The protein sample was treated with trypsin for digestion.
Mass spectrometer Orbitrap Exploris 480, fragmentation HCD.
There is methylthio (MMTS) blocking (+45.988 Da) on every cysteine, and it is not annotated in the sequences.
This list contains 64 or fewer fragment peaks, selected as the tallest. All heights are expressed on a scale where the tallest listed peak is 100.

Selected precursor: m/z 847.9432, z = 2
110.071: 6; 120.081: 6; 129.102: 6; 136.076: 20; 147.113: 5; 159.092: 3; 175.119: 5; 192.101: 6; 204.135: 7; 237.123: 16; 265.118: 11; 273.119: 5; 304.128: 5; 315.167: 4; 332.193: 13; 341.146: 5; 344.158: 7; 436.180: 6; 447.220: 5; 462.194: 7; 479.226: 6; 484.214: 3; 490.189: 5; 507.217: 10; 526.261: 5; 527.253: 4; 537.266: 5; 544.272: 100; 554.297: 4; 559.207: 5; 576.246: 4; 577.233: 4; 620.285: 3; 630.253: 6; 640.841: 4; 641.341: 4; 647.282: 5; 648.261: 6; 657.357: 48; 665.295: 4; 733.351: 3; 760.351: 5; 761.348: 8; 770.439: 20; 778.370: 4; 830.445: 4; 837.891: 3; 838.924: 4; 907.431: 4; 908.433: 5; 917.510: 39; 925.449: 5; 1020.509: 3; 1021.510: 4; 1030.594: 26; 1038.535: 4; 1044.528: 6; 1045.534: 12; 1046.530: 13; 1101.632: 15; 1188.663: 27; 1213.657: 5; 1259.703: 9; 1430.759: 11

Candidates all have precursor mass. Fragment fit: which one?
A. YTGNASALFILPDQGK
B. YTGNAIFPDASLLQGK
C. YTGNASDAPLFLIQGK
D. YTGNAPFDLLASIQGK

Answer: A
The matched b and y ions number 20 for A, 9 for B, 10 for C and 9 for D.

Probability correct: 0.99
Fragment assignments:
120.081,imm. F
129.102,y1-H2O
136.076,imm. Y
147.113,y1
204.135,y2
237.123,a2
265.118,b2
273.119,int. TGN
304.128,b3-H2O
315.167,y3-NH3
332.193,y3
341.146,int. PDQ
344.158,int. TGNA
436.180,b4
447.220,y4
479.226,a5
490.189,b5-NH3
507.217,b5
526.261,y5-H2O
544.272,y5
576.246,b6-H2O
647.282,b7-H2O
648.261,b7-NH3
657.357,y6
665.295,b7
761.348,b8-NH3
770.439,y7
778.370,b8
907.431,b9-H2O
917.510,y8
925.449,b9
1020.509,b10-H2O
1021.510,b10-NH3
1030.594,y9
1038.535,b10
1101.632,y10
1188.663,y11
1259.703,y12
1430.759,y14